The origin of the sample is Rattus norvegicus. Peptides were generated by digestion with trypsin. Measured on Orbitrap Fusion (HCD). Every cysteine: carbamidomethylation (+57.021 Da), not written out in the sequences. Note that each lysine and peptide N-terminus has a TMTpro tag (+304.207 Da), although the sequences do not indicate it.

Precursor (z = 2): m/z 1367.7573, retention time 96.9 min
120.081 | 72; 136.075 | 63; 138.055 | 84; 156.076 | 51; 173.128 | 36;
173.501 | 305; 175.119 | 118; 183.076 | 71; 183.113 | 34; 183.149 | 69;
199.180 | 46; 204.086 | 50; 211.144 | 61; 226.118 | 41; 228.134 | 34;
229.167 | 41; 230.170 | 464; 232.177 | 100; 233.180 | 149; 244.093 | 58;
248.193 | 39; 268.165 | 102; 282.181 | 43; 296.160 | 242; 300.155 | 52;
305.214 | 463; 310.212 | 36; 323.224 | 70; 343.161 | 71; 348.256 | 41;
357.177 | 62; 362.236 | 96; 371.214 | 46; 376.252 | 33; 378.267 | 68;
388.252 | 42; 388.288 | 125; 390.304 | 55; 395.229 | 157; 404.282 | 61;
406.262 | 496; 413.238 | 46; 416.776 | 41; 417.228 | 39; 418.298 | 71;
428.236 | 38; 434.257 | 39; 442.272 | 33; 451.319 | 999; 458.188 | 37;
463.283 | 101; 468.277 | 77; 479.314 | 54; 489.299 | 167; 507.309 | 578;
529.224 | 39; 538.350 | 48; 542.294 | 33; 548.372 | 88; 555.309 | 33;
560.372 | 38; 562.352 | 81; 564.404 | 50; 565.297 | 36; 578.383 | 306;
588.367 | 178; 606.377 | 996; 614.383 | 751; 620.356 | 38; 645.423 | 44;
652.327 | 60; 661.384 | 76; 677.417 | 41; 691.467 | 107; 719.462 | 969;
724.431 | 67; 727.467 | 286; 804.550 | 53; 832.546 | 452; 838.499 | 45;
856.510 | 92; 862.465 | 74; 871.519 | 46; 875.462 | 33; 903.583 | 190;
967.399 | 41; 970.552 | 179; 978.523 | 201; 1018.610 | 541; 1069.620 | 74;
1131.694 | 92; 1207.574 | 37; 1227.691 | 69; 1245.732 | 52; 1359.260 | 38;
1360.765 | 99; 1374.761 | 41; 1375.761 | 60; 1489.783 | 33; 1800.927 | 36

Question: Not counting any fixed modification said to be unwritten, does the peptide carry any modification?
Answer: No, nothing to report.

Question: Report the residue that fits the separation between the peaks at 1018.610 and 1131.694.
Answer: Gap 113.084: leucine or isoleucine (L/I), residue mass 113.084.

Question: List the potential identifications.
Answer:
1. TTVLLADINDFGTVNEIYK: high

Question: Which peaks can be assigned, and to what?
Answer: 120.08: immonium F, 136.08: immonium Y, 228.13: int(IN), 244.09: int(NE), 300.16: int(LAD), 305.21: tag ion, 343.16: int(DIN), 357.18: int(NEI), 378.27: a1, 406.26: b1, 413.24: int(LLAD), 451.32: y1, 458.19: int(DIND), 479.31: a2, 489.30: b2-H2O, 507.31: b2, 578.38: a3, 588.37: b3-H2O, 606.38: b3, 614.38: y2, 691.47: a4, 719.46: b4, 727.47: y3, 804.55: a5, 832.55: b5, 838.50: y4-H2O, 856.51: y4, 903.58: b6, 970.55: y5, 1018.61: b7, 1069.62: y6, 1131.69: b8, 1227.69: y8, 1245.73: b9, 1360.77: b10, 1374.76: y9, 1375.76: y9 isotope, 1489.78: y10

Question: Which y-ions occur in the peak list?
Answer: y1, y2, y3, y4, y5, y6, y8, y9 and y10.

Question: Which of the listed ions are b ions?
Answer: b1, b2, b3, b4, b5, b6, b7, b8, b9 and b10.

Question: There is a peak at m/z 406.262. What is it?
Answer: What appears at m/z 406.262 is b1, namely the first residue (T), charge 1+.